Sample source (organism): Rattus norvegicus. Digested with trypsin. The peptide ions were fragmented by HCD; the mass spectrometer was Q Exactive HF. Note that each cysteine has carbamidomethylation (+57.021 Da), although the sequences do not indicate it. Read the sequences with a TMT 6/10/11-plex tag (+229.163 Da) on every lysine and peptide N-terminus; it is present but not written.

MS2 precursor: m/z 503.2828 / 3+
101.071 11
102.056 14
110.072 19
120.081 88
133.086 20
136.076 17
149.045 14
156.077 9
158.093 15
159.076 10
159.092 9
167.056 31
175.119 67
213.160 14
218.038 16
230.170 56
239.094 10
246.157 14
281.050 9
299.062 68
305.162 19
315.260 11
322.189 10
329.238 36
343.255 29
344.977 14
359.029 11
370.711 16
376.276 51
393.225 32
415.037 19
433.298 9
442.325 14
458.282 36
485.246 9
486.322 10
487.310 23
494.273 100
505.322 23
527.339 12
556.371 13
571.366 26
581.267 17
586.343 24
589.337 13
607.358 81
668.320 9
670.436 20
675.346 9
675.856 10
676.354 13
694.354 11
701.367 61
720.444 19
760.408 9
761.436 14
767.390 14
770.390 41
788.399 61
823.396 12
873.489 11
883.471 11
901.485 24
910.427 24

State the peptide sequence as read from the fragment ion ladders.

The neutral mass calculated from the precursor m/z 503.2828 and charge 3+ is 1506.827 Da.

Here is the y series, read from the C-terminus and starting from water plus a proton (19.018):
y1 175.119: +156.101 = R
y2 322.189: +147.070 = F
y3 393.225: +71.036 = A
y4 494.273: +101.048 = T
y5 607.358: +113.085 = L/I
y6 720.444: +113.086 = L/I
Last y ion to whole peptide (MH+): 787.39 = an unresolved gap

Take a proton (1.007) as the start and read the b series from the N-terminus:
b1 329.238: +328.231 = V with the terminal +229.16
b2 458.282: +129.044 = E
b3 586.343: +128.061 = Q
b4 701.367: +115.024 = D
b5 788.399: +87.032 = S
b6 901.485: +113.086 = L/I

The matching sequence is VEQDSLLTAFR, which has a calculated mass of 1506.824 Da. The masses do not tell L from I, so that choice is not read from the ladders.

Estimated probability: 99%
Labelled peaks: imm. Q 101.071, imm. E 102.056, imm. F 120.081, y1-NH3 158.093, y1 175.119, tag ion 230.170, y2-NH3 305.162, y2 322.189, b1 329.238, y3 393.225, b2 458.282, y4 494.273, b3 586.343, y5 607.358, b4 701.367, y6 720.444, a5 760.408, b5-H2O 770.390, b5 788.399, a6 873.489, b6-H2O 883.471, b6 901.485